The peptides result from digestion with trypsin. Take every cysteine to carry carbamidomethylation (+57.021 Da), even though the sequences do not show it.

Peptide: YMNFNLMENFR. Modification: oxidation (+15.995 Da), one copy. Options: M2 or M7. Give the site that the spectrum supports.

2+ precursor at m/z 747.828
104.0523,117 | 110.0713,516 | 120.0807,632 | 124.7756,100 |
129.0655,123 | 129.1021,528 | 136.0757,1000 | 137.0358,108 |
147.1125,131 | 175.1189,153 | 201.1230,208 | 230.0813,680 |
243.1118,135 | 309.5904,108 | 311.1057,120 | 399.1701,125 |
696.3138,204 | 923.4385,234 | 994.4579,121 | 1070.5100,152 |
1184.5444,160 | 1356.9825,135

y5 at 696.3138, y7 at 923.4385 and y9 at 1184.5444 will fit M2 but will not fit M7. Position of the modification: M2. Written out: YM(+15.99)NFNLMENFR.

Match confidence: 99%
Assigned peaks: 104.0523 -> imm(M), 120.0807 -> imm(F), 136.0757 -> imm(Y), 175.1189 -> y1, 311.1057 -> b2, 696.3138 -> y5, 923.4385 -> y7, 1070.5100 -> y8, 1184.5444 -> y9